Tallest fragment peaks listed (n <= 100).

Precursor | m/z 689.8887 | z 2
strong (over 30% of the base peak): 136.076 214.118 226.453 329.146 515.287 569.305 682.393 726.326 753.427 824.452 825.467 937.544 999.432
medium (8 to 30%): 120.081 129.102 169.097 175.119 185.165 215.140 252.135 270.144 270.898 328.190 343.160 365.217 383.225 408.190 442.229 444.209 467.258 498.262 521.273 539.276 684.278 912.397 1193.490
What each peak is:
y1 +R: 175.12
y5: 569.31
y6 +L: 682.39
y7 +A: 753.43
y8 +A: 824.45
y9 +L: 937.54
b2 +VN: 214.12
b3 +D: 329.15
b4 +I: 442.23
internal-PA: 169.10
internal-NDI: 343.16
Plausible peptides:
#1 VNDILAALPAPER (prob. 99%)
Modified residues: none; Calculated monoisotopic mass: 1377.7616 Da; Precursor error: +0.9 ppm; Explained intensity: 45%

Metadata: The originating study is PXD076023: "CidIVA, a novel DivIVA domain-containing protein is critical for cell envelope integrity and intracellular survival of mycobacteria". Sample conditions: organism: Mycobacterium smegmatis; material: cell lysate immunoprecipitate; treatment: anti-FLAG pull-down; time: 12 h growth. Peptides were generated by digestion with trypsin. MS instrument: orbitrap | fragmentation: HCD.